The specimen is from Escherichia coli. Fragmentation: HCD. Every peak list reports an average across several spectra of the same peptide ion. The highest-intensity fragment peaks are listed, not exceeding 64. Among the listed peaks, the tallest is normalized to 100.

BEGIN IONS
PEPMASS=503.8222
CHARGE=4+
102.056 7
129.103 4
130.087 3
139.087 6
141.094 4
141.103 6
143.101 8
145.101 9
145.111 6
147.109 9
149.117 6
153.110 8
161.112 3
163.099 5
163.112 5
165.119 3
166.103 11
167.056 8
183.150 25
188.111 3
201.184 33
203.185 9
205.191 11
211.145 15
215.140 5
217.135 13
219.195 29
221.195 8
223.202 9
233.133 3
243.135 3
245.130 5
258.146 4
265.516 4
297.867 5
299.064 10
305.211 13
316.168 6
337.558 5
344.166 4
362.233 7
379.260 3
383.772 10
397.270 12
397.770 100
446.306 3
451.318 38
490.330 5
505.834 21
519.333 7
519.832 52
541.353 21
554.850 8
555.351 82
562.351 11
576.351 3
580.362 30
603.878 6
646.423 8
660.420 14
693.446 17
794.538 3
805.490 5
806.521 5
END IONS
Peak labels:
451.318	y1 +K[iTRAQ8plex]
580.362	y2 +E
693.446	y3 +L
362.233	b1 +[iTRAQ8plex]-G
794.538	b2 +K[iTRAQ8plex]
397.770	b2(2+)
519.832	b4(2+) +PF
555.351	b5(2+) +A
603.878	b6(2+) +P
660.420	b7(2+) +L
562.351	y2-H2O
183.150	int PL-CO
211.145	int PL
215.140	int LE-CO
217.135	int PF-CO
243.135	int LE
245.130	int PF
316.168	int PFA
102.056	imm E
305.211	tag ion
Shortlist: {"[iTRAQ8plex]-GK[iTRAQ8plex]PFAPLLEK[iTRAQ8plex]": "near certain"}
Molecular formula: C74[13C]21H158N21[15N]3O22 | Calculated monoisotopic mass: 2011.2598 Da | Backbone bonds with an ion: 8 of 9 | Source protein: Large ribosomal subunit protein uL2 (rplB, P60422) | Taxon: Escherichia coli | Order taken from the database: P3-F4